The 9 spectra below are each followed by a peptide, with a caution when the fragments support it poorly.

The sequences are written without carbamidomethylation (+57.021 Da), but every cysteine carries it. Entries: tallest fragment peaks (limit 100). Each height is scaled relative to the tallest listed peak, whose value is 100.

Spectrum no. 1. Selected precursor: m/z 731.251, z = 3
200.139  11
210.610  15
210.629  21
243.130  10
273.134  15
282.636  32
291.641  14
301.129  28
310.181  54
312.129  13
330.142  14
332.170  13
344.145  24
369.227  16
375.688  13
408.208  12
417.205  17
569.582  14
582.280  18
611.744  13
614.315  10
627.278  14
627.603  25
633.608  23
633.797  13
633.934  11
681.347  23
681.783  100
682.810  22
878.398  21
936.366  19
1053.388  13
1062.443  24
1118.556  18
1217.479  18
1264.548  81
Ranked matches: unidentified
Neutral mass: 2190.731 Da

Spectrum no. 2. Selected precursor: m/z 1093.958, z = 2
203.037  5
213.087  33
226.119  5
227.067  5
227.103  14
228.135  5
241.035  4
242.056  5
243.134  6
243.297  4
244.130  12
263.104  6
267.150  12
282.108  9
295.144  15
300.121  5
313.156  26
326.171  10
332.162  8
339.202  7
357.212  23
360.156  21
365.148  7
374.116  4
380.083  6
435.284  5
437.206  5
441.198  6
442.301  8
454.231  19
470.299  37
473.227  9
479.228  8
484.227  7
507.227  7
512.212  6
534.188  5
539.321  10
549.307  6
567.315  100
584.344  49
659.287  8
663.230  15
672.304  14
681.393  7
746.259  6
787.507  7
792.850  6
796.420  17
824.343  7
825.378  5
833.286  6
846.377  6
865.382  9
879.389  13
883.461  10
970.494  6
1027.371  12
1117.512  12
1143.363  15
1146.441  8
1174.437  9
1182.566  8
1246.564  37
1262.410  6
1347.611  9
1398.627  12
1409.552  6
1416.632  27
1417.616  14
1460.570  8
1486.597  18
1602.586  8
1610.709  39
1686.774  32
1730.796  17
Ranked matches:
#1 KDILNPDSSM(ox)ETS(ph)PDFFF isolated at M+1 98%
Modifications: oxidation on M10 and phosphorylation on S13; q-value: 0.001; Neutral mass: 2185.901 Da (M+1 peak)
Annotation: 567.32: b5-NH3, 584.34: b5, 470.30: b4, 1246.56: b11, 213.09: internal PD, 1416.63: b13-H3PO4, 313.16: y2, 357.21: b3, 360.16: internal PDF, 796.42: b7, 663.23: internal PDSSM(ox)E, 295.14: y2-H2O, 672.30: y5, 227.10: b2-NH3, 244.13: b2, 1117.51: b10, 883.46: b8, 282.11: internal PDS-H2O, 1347.61: b12, 1182.57: b11-CH4SO, 1602.59: y13, 442.30: a4, 339.20: b3-H2O, 681.39: b6, 507.23: internal PDFF, 970.49: b9, 380.08: internal S(ph)PD, 263.10: internal DF, 226.12: b2-H2O, 228.14: internal LN, 534.19: internal PDSSM(ox), 300.12: internal PDS

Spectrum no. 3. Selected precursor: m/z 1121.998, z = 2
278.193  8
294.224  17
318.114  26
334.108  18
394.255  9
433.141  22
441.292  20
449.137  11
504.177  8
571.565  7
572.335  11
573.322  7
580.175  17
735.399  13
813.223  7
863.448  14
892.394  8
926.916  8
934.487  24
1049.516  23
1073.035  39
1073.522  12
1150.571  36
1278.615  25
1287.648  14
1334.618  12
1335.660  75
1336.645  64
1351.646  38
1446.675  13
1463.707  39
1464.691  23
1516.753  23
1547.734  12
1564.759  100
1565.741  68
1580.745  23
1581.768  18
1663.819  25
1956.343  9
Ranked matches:
#1 DMGEM(ox)VTQGQTDAQYMFLR(+6) 80%
#2 DM(ox)GEMVTQGQTDAQYMFLR(+6) 20%
Neutral mass: 2241.981 Da
Annotation (first sequence): 1564.76: y13, 1335.66: y11, 1463.71: y12, 1150.57: y9, 318.11: internal MGE, 1278.62: y10, 1663.82: y14, 934.49: y7, 1049.52: y8, 433.14: b4, 441.29: y3, 334.11: internal GEM(ox), 580.18: b5, 294.22: y2, 863.45: y6, 1446.68: y12-NH3, 735.40: y5, 1547.73: y13-NH3, 572.34: y4

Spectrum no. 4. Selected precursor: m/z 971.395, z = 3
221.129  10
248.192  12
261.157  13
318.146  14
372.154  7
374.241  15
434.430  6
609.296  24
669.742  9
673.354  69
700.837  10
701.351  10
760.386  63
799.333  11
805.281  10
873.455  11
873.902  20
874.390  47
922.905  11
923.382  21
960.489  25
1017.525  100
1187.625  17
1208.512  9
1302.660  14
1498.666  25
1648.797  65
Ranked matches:
#1 S(ph)S(ph)QGTESGKDSEQEN(deam)GLGSLSPSDLNK 90%
Modifications: phosphorylation on S1, phosphorylation on S2 and deamidation on N15; Neutral mass: 2911.163 Da
Annotation: 1017.53: y10, 673.35: y6, 760.39: y7, 1187.63: y12, 374.24: y3, 1302.66: y13, 261.16: y2

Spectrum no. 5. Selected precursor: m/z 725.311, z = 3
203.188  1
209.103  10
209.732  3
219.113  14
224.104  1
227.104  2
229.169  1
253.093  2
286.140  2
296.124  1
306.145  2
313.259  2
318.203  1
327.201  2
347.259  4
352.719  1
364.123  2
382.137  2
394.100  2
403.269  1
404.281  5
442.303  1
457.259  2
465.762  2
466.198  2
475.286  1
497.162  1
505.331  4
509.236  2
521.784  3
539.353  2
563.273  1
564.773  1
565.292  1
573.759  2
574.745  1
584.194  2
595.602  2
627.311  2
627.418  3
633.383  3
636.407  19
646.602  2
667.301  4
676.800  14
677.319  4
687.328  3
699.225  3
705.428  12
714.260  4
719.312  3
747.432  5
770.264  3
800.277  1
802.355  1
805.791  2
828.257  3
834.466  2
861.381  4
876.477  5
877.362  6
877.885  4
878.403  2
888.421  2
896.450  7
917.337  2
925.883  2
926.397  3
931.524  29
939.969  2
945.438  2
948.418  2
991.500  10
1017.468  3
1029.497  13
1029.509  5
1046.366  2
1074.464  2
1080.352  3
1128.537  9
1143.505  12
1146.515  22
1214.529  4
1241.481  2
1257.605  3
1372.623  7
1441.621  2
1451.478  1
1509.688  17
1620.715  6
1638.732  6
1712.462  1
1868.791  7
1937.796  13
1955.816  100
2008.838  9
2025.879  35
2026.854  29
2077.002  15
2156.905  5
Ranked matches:
#1 FASDDEHDEHDENGATGPVK(+4) 99%
Modifications: a SILAC label on K20; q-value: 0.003; Neutral mass: 2172.911 Da
Annotation: 1955.82: y18, 2026.85: y19, 1509.69: y14, 219.11: b2, 1937.80: y18-H2O, 991.50: y10, 2008.84: y19-H2O, 1372.62: y13, 1868.79: y17, 1638.73: y15, 1620.72: y15-H2O, 876.48: y9, 747.43: y8, 404.28: y4, 505.33: y5, 347.26: y3, 714.26: b12++, 719.31: parent-H2O+++, 633.38: y7, 1257.61: y12, 926.40: y17-NH3++, 382.14: internal DEH, 253.09: internal HD, 917.34: b8, 1046.37: b9, 306.15: b3, 925.88: y17-H2O++, 364.12: internal DEH-H2O, 497.16: internal DDEH, 564.77: y11++

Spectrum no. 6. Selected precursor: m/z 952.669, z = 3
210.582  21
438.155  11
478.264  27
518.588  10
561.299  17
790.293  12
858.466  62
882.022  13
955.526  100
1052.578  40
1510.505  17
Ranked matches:
#1 NRS(ph)PS(ph)DS(ph)DMEDYS(ph)PPPSLSEVAR 35%
#2 NRS(ph)PS(ph)DSDMEDY(ph)S(ph)PPPSLSEVAR 10%
#3 NRS(ph)PSDS(ph)DMEDY(ph)S(ph)PPPSLSEVAR 10%
Neutral mass: 2854.985 Da
Annotation (first sequence): 955.53: y9, 858.47: y8, 1052.58: y10, 478.26: y9++, 561.30: y5, 438.16: b3

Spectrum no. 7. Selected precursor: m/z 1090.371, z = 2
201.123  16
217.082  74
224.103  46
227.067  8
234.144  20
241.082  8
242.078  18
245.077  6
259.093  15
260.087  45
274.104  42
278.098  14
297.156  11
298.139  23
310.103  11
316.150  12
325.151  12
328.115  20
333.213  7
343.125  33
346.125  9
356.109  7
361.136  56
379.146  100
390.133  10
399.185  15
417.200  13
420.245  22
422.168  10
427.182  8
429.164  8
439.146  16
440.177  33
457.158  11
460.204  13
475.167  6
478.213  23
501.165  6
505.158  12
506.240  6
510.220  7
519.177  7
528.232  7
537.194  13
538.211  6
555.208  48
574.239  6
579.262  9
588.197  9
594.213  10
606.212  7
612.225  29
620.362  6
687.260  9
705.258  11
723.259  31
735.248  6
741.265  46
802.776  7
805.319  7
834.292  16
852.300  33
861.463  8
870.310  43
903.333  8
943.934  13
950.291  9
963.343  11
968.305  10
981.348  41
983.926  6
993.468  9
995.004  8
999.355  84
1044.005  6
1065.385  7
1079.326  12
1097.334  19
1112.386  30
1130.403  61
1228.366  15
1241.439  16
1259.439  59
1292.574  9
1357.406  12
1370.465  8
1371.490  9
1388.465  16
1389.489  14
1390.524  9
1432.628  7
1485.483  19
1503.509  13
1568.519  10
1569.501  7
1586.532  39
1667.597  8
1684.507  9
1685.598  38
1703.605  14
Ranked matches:
#1 S(ph)GPTDDGEEEMEEDTVTN(deam)GS 90%
Modifications: phosphorylation on S1 and deamidation on N18; Neutral mass: 2178.727 Da
Annotation: 379.15: y4, 999.36: b10-H3PO4, 217.08: internal TD, 1130.40: b11-H3PO4, 1259.44: b12-H3PO4, 361.14: y4-H2O, 555.21: b6-H3PO4, 224.10: b3-H3PO4, 741.27: b8-H3PO4, 260.09: y3-H2O, 870.31: b9-H3PO4, 274.10: internal TN(deam)G, 440.18: b5-H3PO4, 612.23: b7-H3PO4, 298.14: internal DTV-H2O, 478.21: y5, 328.12: internal EDT-H2O, 1097.33: b10, 1388.47: b13-H3PO4, 201.12: internal TV, 1228.37: b11, 259.09: internal EE, 278.10: y3, 1703.61: b16-H3PO4, 417.20: internal DTVT, 460.20: y5-H2O, 1503.51: b14-H3PO4, 505.16: internal MEED, 325.15: b4-H3PO4, 1079.33: b10-H2O, 1357.41: b12, 316.15: internal DTV, 390.13: internal EEM, 968.31: b9, 579.26: y6, 1684.51: b15-H2O, 346.13: internal EDT, 950.29: b9-H2O, 241.08: internal EE-H2O, 429.16: internal PTDD, 227.07: internal ED-H2O, 519.18: internal EEEM, 805.32: y8-H2O, 1065.39: y10-H2O, 475.17: internal EEDT, 245.08: internal ED

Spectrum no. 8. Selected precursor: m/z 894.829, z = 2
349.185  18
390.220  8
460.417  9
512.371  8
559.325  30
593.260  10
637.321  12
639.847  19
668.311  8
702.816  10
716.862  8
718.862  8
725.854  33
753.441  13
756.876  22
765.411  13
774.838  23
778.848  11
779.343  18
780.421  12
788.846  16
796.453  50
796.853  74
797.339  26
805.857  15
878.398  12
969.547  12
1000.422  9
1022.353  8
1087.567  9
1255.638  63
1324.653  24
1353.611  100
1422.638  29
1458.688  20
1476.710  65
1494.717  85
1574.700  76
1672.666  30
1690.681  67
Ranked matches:
#1 S(ph)TS(ph)PAGQHHS(ph)PISSR 70%
#2 ST(ph)S(ph)PAGQHHS(ph)PISSR 15%
Neutral mass: 1787.643 Da
Annotation (first sequence): 1353.61: y12, 1255.64: y12-H3PO4, 559.33: y5, 1422.64: y13-H3PO4, 349.19: y3, 765.41: y7-H3PO4, 593.26: y10++, 1000.42: y8, 668.31: y12-H2O++

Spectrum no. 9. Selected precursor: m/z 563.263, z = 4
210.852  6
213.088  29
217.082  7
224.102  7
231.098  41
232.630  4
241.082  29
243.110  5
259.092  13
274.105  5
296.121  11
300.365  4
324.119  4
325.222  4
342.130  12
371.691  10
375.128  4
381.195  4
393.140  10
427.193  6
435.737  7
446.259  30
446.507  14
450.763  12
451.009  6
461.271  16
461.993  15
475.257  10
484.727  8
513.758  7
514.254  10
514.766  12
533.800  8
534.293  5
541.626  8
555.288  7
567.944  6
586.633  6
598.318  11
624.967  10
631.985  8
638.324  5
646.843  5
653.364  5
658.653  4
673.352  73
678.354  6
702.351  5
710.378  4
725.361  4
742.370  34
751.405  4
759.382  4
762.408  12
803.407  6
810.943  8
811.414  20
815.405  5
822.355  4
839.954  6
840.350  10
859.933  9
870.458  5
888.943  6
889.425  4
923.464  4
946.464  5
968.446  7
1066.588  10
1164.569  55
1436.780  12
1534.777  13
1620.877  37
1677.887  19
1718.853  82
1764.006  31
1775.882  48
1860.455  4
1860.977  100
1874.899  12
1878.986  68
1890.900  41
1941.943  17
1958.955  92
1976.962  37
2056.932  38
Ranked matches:
#1 EETNGPSNQKPVKS(ph)PDNSIK isolated at M+1 70%
#2 EETN(deam)GPSNQKPVKS(ph)PDNSIK 25%
Neutral mass: 2249.023 Da (M+1 peak)
Annotation (first sequence): 1718.85: y15, 673.35: y6, 1164.57: y10, 1775.88: y16, 231.10: a2, 1620.88: y15-H3PO4, 742.37: y7-H3PO4, 213.09: internal PD, 241.08: b2-H2O, 811.41: y14++, 1677.89: y16-H3PO4, 461.27: y4, 259.09: b2, 1534.78: y13, 1436.78: y13-H3PO4, 762.41: y14-H3PO4++, 342.13: b3-H2O, 371.69: y7-H3PO4++, 1066.59: y10-H3PO4, 840.35: y7, 859.93: y15++, 810.94: y15-H3PO4++, 533.80: y10-H3PO4++, 484.73: y8++, 555.29: internal PSNQK, 435.74: y8-H3PO4++, 968.45: y8, 427.19: internal PSNQ, 702.35: y12-NH3++, 638.32: y11-NH3++, 243.11: internal NQ, 870.46: y8-H3PO4, 646.84: y11++, 822.36: y7-H2O, 759.38: y13-NH3++, 325.22: internal KPV

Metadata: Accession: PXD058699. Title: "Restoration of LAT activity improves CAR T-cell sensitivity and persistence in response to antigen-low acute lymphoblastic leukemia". The sample was obtained from Homo sapiens. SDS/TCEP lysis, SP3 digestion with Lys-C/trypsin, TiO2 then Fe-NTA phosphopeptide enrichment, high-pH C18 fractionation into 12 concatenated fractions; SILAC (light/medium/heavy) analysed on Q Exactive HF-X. Digestion enzyme: trypsin. Mass spectrometer: Q Exactive HF-X. Charge deconvolution was applied to those fragments whose charge was readable.